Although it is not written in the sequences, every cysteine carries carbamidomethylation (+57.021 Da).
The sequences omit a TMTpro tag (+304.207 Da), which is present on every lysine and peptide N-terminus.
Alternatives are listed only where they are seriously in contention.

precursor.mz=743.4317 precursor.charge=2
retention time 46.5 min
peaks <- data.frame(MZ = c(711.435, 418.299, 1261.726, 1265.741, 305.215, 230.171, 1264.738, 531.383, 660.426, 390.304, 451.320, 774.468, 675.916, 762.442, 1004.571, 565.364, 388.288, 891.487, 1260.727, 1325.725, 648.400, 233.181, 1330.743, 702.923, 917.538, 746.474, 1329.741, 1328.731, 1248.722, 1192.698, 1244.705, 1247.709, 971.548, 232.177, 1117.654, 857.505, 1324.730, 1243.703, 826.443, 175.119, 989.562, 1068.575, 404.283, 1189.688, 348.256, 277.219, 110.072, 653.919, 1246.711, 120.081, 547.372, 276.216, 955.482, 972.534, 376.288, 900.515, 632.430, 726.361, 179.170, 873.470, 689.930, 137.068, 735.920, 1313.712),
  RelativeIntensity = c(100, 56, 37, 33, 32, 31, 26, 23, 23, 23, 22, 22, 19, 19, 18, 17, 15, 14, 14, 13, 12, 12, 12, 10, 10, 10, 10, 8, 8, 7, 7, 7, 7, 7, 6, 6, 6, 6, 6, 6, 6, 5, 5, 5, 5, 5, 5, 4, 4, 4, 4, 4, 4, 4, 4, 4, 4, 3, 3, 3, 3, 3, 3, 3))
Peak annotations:
cleaved tag 305.22
a(1) 390.30
b(1) 418.30
y(1) 451.32
b(2) 531.38
y(2) 565.36
a(3) 632.43
y(3)-CH4SO 648.40
b(3) 660.43
precursor-CH4SO(2+) 711.44
a(4) 746.47
y(4)-CH4SO 762.44
b(4) 774.47
y(4) 826.44
b(5)-CH4SO 857.51
y(5)-CH4SO 891.49
y(5) 955.48
b(6)-CH4SO 971.55
y(6)-CH4SO 1004.57
y(6) 1068.58
Match: LLENM(+15.99)NK
Estimated probability: 0.99
Formula: C52[13C]14H114N12[15N]4O19S | Intensity explained: 52% | Bond coverage: 6 of 6 | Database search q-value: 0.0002 | From protein: Biogenesis of lysosome-related organelles complex 1 subunit 2 (BLOC1S2, Q6QNY1) | Protein positions: 65-71 | Organism: Homo sapiens | Neutral mass: 1484.849 Da

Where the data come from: Recorded for this sample: organism: Homo sapiens; influenza A virus; strain: A549; material: cells; fraction: F14. Proteolysis was carried out with trypsin. Which fragmentation method? HCD.